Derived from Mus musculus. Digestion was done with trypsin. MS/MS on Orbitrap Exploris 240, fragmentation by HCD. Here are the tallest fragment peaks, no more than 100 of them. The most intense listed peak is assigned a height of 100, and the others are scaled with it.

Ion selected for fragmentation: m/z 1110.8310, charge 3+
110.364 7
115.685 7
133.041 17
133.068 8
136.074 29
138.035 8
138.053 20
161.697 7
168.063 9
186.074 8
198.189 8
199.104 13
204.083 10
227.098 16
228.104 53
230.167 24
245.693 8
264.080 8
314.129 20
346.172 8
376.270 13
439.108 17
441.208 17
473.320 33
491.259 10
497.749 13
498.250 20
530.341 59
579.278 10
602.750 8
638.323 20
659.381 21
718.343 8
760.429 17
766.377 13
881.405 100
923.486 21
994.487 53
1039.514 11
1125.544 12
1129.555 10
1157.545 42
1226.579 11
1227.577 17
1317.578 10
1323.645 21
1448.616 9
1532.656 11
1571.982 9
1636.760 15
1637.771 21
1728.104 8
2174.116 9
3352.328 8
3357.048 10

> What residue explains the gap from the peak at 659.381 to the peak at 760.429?
The gap is 101.048, which matches threonine (T), residue mass 101.048.

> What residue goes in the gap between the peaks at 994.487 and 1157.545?
The separation is 163.058, consistent with tyrosine (Y) at residue mass 163.063.

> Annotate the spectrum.
376.270 [y1+ +K(tmt)], 473.320 [y2+ +P], 530.341 [y3+ +G], 659.381 [y4+ +E], 760.429 [y5+ +T], 923.486 [y6+ +Y], 1125.544 [y8+ +SD], 1226.579 [y9+ +T], 1323.645 [y10+ +P], 1636.760 [y13+ +PES], 491.259 [b3+ +(tmt)-SSS], 638.323 [b4+ +F], 766.377 [b5+ +Q], 881.405 [b6+ +D], 994.487 [b7+ +L], 1157.545 [b8+ +Y], 1317.578 [b9+ +C(cam)], 1448.616 [b10+ +M], 1129.555 [a8+], 199.104 [internal PT], 227.098 [internal PE], 314.129 [internal PES], 439.108 [internal C(cam)MM(ox)], 133.041 [imm C(cam)], 136.074 [imm Y], 230.167 [intact tag], 1227.577 [y9+ iso1], 1637.771 [y13+ iso1]

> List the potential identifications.
(tmt)-SSSFQDLYC(cam)MM(ox)VPESPTSDYTEGPK(tmt), fairly confident, 95%

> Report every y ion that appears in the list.
y1, y2, y3, y4, y5, y6, y8, y9, y10 and y13.